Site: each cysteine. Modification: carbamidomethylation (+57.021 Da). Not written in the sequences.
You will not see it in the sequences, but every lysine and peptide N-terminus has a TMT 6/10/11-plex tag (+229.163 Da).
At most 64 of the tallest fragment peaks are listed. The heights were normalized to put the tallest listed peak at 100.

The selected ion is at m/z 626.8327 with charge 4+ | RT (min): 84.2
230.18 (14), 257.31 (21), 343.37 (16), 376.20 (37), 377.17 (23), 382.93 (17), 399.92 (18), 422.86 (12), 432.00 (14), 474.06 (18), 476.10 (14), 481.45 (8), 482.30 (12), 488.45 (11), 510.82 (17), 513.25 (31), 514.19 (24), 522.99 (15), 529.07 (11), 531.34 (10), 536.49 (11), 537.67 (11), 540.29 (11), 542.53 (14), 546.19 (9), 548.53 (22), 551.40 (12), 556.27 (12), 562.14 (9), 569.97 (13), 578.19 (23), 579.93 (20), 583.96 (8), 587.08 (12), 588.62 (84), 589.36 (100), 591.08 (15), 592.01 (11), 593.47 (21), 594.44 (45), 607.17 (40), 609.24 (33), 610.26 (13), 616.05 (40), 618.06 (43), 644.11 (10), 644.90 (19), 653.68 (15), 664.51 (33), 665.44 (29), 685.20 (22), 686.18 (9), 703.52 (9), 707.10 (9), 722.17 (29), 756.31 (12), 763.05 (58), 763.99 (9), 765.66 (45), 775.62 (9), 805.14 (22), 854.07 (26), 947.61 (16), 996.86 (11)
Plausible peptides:
#1 SQLS[+79.9663]HLSHEPPLAIGDHK (prob. 55%)
#2 S[+79.9663]QLSHLSHEPPLAIGDHK (prob. 40%)
Too few site-determining ions to place the modification firmly.
Peak identities, taking the likeliest candidate: 257.31 y2^2, 343.37 y4^2, 376.20 y1, 382.93 b5-H3PO4^2, 399.92 y5^2, 488.45 b6^2, 513.25 y2, 551.40 b8-H3PO4^2, 588.62 y9^2, 616.05 b9-H3PO4^2, 653.68 y10^2, 664.51 b10-H3PO4^2 or b9^2, 685.20 y4, 686.18 y4 13C, 722.17 y11^2, 765.66 y12^2, 805.14 b13-H3PO4^2, 854.07 b13^2, 947.61 b16-H3PO4^2

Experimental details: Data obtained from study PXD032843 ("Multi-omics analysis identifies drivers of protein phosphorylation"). The sample analysed here came from Mus musculus. The sample: strain: Collaborative Cross strains (mixed in multiplex); material: liver; treatment: fasted 6 hours; extract: Fe-NTA phosphopeptide enrichment; multiplexed samples: male and female mice of 58 Collaborative Cross strains plus pooled reference. Digestion protease: trypsin. The technique used to fragment the peptides was CID. Fragments were measured at unit resolution, so match them within 0.5 m/z.